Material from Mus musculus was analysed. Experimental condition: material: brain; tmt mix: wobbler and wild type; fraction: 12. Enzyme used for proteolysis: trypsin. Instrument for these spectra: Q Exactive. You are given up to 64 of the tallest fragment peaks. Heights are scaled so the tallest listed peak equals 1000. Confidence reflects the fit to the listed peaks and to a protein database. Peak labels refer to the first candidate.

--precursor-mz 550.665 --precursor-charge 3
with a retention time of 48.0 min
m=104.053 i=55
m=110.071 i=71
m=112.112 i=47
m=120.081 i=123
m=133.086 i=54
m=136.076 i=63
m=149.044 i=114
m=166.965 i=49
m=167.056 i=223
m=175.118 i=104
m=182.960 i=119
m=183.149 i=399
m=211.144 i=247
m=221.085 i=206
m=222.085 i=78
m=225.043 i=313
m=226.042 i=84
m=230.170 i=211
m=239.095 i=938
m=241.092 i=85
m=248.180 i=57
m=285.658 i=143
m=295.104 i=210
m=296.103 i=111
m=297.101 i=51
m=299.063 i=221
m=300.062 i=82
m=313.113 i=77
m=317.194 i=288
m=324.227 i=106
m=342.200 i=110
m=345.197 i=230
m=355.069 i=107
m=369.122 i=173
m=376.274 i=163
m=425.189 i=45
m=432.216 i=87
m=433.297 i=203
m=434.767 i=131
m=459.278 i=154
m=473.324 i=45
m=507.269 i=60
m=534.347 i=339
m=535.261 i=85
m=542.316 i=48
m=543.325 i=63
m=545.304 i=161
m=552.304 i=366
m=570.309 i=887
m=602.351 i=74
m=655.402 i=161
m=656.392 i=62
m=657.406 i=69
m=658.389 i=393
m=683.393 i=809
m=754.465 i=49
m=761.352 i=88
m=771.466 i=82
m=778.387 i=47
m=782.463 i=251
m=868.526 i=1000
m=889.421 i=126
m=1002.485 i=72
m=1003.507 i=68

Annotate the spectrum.
- 175.118: y1
- 317.194: y3
- 432.216: y4
- 545.304: y5
- 658.389: y6
- 771.466: y7
- 868.526: y8
- 434.767: y8++
- 345.197: b1
- 570.309: b3
- 683.393: b4
- 782.463: b5
- 552.304: b3-H2O
- 542.316: a3
- 655.402: a4
- 754.465: a5
- 183.149: internal PI-CO
- 211.144: internal PI
- 324.227: internal PIL
- 230.170: intact tag

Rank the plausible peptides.
[TMT6plex]-DPQLVPILIDAAR
ID confidence: confident, 99%
Competing matches: none